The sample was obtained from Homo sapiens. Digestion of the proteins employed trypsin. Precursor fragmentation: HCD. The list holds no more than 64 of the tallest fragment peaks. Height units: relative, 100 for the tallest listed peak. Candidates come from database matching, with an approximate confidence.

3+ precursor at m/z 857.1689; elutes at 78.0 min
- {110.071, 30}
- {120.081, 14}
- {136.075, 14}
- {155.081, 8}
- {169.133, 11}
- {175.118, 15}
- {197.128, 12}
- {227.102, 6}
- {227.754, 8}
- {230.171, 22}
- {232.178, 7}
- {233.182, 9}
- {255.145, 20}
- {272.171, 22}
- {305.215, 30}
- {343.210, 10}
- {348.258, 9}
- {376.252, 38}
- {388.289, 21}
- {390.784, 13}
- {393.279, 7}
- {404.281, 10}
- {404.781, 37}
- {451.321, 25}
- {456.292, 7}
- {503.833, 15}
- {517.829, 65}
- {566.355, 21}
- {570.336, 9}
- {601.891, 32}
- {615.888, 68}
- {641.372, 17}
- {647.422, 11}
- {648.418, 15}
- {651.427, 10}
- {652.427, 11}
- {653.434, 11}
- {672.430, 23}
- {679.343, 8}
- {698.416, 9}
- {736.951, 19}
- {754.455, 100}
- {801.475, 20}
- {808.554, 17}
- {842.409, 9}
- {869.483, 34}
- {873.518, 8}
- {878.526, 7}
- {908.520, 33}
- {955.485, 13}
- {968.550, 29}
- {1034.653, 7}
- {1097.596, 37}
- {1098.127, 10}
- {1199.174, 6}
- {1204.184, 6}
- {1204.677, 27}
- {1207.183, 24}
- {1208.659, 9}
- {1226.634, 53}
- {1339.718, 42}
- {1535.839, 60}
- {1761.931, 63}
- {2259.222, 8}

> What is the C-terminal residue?
Arginine (R)

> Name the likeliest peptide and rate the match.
{"[TMTpro]-AK[TMTpro]PEPVIEEVDLANLAPR": "99%"}

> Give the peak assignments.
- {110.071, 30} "unknown"
- {120.081, 14} "unknown"
- {136.075, 14} "unknown"
- {155.081, 8} "unknown"
- {169.133, 11} "int(PV-CO)"
- {175.118, 15} "y1"
- {197.128, 12} "int(PV)"
- {227.102, 6} "int(PE)"
- {227.754, 8} "unknown"
- {230.171, 22} "unknown"
- {232.178, 7} "unknown"
- {233.182, 9} "unknown"
- {255.145, 20} "y2-NH3"
- {272.171, 22} "y2"
- {305.215, 30} "whole tag"
- {343.210, 10} "y3"
- {348.258, 9} "a1"
- {376.252, 38} "b1"
- {388.289, 21} "unknown"
- {390.784, 13} "unknown"
- {393.279, 7} "unknown"
- {404.281, 10} "unknown"
- {404.781, 37} "b2²⁺"
- {451.321, 25} "unknown"
- {456.292, 7} "y4"
- {503.833, 15} "unknown"
- {517.829, 65} "b4²⁺"
- {566.355, 21} "b5²⁺"
- {570.336, 9} "y5"
- {601.891, 32} "unknown"
- {615.888, 68} "b6²⁺"
- {641.372, 17} "y6"
- {647.422, 11} "unknown"
- {648.418, 15} "unknown"
- {651.427, 10} "unknown"
- {652.427, 11} "unknown"
- {653.434, 11} "unknown"
- {672.430, 23} "b7²⁺"
- {679.343, 8} "unknown"
- {698.416, 9} "unknown"
- {736.951, 19} "b8²⁺"
- {754.455, 100} "y7"
- {801.475, 20} "b9²⁺"
- {808.554, 17} "b2"
- {842.409, 9} "unknown"
- {869.483, 34} "y8"
- {873.518, 8} "unknown"
- {878.526, 7} "unknown"
- {908.520, 33} "b11²⁺"
- {955.485, 13} "unknown"
- {968.550, 29} "y9"
- {1034.653, 7} "b4"
- {1097.596, 37} "y10"
- {1098.127, 10} "unknown"
- {1199.174, 6} "unknown"
- {1204.184, 6} "unknown"
- {1204.677, 27} "unknown"
- {1207.183, 24} "unknown"
- {1208.659, 9} "unknown"
- {1226.634, 53} "y11"
- {1339.718, 42} "y12"
- {1535.839, 60} "y14"
- {1761.931, 63} "y16"
- {2259.222, 8} "unknown"

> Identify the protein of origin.
Coiled-coil domain-containing protein 12 (CCDC12, Q8WUD4), residues 93 to 110.

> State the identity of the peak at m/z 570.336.
m/z: 570.336 | Ion: y5 | Description: the last 5 residues (NLAPR), charge 1+

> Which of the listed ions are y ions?
y1, y2, y3, y4, y5, y6, y7, y8, y9, y10, y11, y12, y14 and y16.